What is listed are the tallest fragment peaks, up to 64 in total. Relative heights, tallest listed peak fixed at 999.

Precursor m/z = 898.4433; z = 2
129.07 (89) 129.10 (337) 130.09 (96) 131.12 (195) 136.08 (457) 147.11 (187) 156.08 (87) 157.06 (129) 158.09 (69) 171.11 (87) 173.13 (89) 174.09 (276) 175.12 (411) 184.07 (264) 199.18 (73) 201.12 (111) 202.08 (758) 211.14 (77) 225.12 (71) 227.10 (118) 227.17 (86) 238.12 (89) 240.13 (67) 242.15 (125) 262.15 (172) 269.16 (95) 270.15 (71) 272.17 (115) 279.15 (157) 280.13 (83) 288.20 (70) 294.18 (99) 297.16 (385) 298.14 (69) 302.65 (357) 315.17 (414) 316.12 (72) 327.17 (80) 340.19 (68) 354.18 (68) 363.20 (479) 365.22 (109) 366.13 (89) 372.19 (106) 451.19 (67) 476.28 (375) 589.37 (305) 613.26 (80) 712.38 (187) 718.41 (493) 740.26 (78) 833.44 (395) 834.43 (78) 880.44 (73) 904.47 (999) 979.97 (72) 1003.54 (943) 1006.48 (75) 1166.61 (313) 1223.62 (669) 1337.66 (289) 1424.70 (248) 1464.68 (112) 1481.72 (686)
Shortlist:
  NSIGSNGYVADEIITSR | very high, 99%
Mods: none | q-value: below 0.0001 | Precursor neutral mass: 1794.872 Da
Matched peaks: 175.12 y1 | 262.15 y2 | 363.20 y3 | 476.28 y4 | 589.37 y5 | 718.41 y6 | 833.44 y7 | 904.47 y8 | 1003.54 y9 | 1166.61 y10 | 1223.62 y11 | 1337.66 y12 | 1424.70 y13 | 1481.72 y14 | 202.08 b2 | 315.17 b3 | 372.19 b4 | 158.09 y1-NH3 | 1464.68 y14-NH3 | 184.07 b2-H2O | 297.16 b3-H2O | 298.14 b3-NH3 | 354.18 b4-H2O | 613.26 b7-NH3 | 174.09 a2 | 171.11 int IG | 173.13 int SI-CO | 199.18 int II-CO | 201.12 int SI | 227.17 int II | 316.12 int GSNG | 136.08 imm Y

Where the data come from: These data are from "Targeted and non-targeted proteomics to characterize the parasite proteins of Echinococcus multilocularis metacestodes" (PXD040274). The analysed material came from Echinococcus multilocularis. Recorded for this sample: material: metacestode vesicle tissue; method: nanoLC C18, Q Exactive, data-dependent label-free. Proteolytic enzyme: trypsin. Fragmentation was carried out by HCD.